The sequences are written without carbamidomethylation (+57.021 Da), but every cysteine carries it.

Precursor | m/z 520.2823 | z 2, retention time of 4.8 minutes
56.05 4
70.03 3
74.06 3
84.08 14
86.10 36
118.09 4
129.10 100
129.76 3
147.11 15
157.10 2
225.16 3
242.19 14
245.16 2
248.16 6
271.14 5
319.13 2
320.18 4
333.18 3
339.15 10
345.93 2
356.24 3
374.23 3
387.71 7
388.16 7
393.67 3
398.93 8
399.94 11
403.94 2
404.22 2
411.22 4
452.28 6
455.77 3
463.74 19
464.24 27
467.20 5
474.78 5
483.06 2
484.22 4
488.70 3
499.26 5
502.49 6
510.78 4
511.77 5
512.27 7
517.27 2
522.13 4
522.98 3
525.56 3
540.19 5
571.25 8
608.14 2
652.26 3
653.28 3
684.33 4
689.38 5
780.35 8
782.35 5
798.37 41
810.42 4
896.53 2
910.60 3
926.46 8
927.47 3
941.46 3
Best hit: IKNLCYTK (almost certain)
Precursor error: -3.0 ppm; Explained intensity: 60%; Neutral mass: 1038.550 Da
Peaks accounted for:
84.08  K-NH3 immonium
86.10  L/I immonium
129.10  y1-H2O
147.11  y1
225.16  b2-NH3
242.19  b2
248.16  y2
387.71  b6-H2O^2
388.16  internal-NLC
411.22  y3
452.28  b4-NH3
463.74  y7^2
511.77  prec-NH3^2
571.25  y4
684.33  y5
780.35  y6-H2O
798.37  y6
926.46  y7

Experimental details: Digestion enzyme: trypsin. MS/MS fragmentation: CID.